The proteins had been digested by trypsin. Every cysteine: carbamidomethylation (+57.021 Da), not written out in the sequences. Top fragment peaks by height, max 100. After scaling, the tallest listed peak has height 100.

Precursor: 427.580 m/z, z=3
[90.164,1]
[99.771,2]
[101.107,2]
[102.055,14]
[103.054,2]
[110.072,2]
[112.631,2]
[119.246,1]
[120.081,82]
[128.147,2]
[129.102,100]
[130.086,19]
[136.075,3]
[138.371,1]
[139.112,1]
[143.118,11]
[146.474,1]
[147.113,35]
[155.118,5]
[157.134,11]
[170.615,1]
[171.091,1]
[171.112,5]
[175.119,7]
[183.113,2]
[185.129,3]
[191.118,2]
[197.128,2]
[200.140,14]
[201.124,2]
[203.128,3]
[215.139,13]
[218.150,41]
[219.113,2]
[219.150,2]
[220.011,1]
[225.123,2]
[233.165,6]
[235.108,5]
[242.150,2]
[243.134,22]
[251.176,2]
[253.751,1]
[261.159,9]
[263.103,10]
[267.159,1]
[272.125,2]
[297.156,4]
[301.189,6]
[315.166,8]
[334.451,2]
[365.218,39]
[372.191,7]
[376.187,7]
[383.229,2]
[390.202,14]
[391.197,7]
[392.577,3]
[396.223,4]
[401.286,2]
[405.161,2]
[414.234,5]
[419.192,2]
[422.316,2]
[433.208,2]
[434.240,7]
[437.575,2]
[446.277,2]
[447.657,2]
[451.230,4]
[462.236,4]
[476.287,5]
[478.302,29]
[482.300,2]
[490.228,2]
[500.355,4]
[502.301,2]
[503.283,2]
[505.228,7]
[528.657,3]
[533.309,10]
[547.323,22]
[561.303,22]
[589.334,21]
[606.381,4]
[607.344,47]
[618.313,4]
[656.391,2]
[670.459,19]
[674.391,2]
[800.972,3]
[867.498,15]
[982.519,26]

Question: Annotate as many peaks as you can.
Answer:
mz,ion
147.11,y(1)
218.15,y(2)
365.22,y(3)
183.11,y(3)^2
478.30,y(4)
607.34,y(5)
867.50,y(7)
982.52,y(8)
171.11,b(2)
414.23,b(4)
561.30,b(5)
674.39,b(6)
129.10,y(1)-H2O
130.09,y(1)-NH3
200.14,y(2)-H2O
201.12,y(2)-NH3
589.33,y(5)-H2O
396.22,b(4)-H2O
143.12,a(2)
533.31,a(5)
191.12,int(FA-CO)
215.14,int(IE-CO)
219.11,int(FA)
225.12,int(IE-H2O)
233.17,int(FI-CO)
235.11,int(DF-CO)
243.13,int(IE)
261.16,int(FI)
263.10,int(DF)
315.17,int(AKD)
372.19,int(FIE-H2O)
376.19,int(DFI)
390.20,int(FIE)
391.20,int(KDF)
462.24,int(AKDF)
503.28,int(FIEL)
505.23,int(DFIE)
101.11,imm. K
102.06,imm. E
120.08,imm. F

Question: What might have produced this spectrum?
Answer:
  VAKDFIELFAK, probability 99%
Probable co-eluting peptide: ALGLVLLR, charge 2, m/z 427.79; its peaks: y(1) 175.12, b(2) 185.13, b(3) 242.15, y(3) 401.29, y(4) 500.36, y(6) 670.46